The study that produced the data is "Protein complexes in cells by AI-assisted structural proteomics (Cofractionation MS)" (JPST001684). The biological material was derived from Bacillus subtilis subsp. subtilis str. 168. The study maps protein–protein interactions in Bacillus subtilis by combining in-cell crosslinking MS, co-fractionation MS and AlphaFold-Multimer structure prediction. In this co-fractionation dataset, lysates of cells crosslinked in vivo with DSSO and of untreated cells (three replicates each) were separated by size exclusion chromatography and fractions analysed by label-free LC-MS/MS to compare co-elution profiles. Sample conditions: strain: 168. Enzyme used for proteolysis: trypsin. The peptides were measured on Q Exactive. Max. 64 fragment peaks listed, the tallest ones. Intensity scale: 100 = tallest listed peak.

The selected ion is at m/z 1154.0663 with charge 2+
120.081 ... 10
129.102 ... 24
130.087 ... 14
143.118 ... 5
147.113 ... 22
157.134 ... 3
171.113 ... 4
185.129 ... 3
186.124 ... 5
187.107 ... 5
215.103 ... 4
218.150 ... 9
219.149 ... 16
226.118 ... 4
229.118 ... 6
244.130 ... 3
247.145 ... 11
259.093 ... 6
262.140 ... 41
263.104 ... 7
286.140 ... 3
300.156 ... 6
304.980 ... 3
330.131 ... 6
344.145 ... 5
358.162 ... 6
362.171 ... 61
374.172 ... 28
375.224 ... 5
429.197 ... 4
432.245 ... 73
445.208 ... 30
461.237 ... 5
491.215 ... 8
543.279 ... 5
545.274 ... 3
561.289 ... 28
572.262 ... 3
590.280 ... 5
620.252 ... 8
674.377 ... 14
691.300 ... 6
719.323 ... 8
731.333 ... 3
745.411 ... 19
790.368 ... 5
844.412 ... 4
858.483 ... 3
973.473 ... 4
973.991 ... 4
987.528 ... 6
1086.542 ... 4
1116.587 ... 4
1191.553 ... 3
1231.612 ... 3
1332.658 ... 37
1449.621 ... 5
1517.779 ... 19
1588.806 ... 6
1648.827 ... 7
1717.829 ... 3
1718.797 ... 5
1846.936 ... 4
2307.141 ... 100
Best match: VFDVEEAGKTDEEIALEGIDK (firm)
Modified residues: none
Cleavages seen: 18 of 20
Protein's organism: Bacillus subtilis
Neutral mass: 2306.118 Da
Fragment assignments: 120.081 immonium F | 129.102 y1-H2O+ | 130.087 y1-NH3+ | 143.118 int(GI-CO) | 147.113 y1+ | 157.134 int(IA-CO) | 171.113 int(GI) | 185.129 int(IA) | 186.124 int(GK) | 187.107 int(DV-CO) | 215.103 int(DV) | 219.149 a2+ | 229.118 int(VE) | 244.130 y2-H2O+ | 247.145 b2+ | 259.093 int(EE) | 262.140 y2+ | 263.104 int(FD) | 286.140 int(GID) | 300.156 int(LEG) | 330.131 int(EEA) | 344.145 int(DVE) | 358.162 int(VEE) | 362.171 b3+ | 375.224 y3+ | 429.197 int(VEEA) | 432.245 y4+ | 461.237 b4+ | 491.215 int(FDVE) | 543.279 y5-H2O+ | 561.289 y5+ | 572.262 b5-H2O+ | 590.280 b5+ | 674.377 y6+ | 719.323 b6+ | 745.411 y7+ | 790.368 b7+ | 858.483 y8+ | 973.473 y18++ | 987.528 y9+ | 1116.587 y10+ | 1191.553 b11+ | 1231.612 y11+ | 1332.658 y12+ | 1449.621 b13+ | 1517.779 y14+ | 1588.806 y15+ | 1717.829 y16+